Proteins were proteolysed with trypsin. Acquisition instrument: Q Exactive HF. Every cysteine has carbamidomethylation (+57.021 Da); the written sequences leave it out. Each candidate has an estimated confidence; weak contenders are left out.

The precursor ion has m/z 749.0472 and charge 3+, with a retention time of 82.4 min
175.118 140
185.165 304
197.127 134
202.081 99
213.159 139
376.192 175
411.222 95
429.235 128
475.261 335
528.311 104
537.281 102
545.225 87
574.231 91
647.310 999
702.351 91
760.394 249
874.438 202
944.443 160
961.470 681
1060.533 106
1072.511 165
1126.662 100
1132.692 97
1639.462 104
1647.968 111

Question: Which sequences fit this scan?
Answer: VLDTVGTDVGDLVSNLGDVSNR
Match confidence: 99%
Alternatives: none close

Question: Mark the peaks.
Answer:
* 647.310 = y6
* 961.470 = y9
* 475.261 = y4
* 185.165 = a2
* 760.394 = y7
* 874.438 = y8
* 376.192 = y3
* 1072.511 = b11
* 944.443 = y9-NH3
* 175.118 = y1
* 213.159 = b2
* 429.235 = b4
* 1060.533 = y10
* 202.081 = internal SN
* 411.222 = b4-H2O

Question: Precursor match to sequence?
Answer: Theoretical m/z 749.0484; mass error -1.6 ppm.

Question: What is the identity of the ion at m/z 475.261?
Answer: m/z 475.261, ion y4, the last 4 residues (VSNR), charge 1+.

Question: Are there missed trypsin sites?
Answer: No.